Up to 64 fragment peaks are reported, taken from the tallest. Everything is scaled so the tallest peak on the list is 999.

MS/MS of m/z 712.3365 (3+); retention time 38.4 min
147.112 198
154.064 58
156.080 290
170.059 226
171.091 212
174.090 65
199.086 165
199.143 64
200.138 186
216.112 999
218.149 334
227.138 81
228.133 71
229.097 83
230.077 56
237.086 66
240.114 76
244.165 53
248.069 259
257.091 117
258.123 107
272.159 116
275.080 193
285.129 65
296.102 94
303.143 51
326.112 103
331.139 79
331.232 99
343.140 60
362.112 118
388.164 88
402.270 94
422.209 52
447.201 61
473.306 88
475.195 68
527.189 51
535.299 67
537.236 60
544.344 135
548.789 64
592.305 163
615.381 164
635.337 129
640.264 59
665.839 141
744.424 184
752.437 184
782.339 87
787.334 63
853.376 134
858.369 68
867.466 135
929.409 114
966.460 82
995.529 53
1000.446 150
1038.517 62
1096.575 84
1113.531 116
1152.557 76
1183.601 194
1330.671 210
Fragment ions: y1 +K (147.112); y2 +A (218.149); y3 +I (331.232); y4 +A (402.270); y5 +A (473.306); y6 +A (544.344); y7 +A (615.381); y8 +H (752.437); y9 +D (867.466); y10 +Q (995.529); y11 +T (1096.575); y11++ (548.789); y12 +S (1183.601); y12++ (592.305); y13 +F (1330.671); y13++ (665.839); b2 +(+57.02)-WS (331.139); y2-H2O (200.138); b15-H2O++ (858.369); a1 (216.112); a2 (303.143); NI internal (228.133); SC(+57.02) internal (248.069); C(+57.02)N internal (275.080); SC(+57.02)N internal (362.112); C(+57.02)NI internal (388.164); SC(+57.02)NI internal (475.195)
Possible sequences:
1) (+57.02)-WSSC(+57.02)NIFSTQDHAAAAIAK (0.65)
Measured neutral mass: 2133.988 Da

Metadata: Sample details: genotype: wild type. Enzyme used for proteolysis: trypsin. Fragmented using HCD.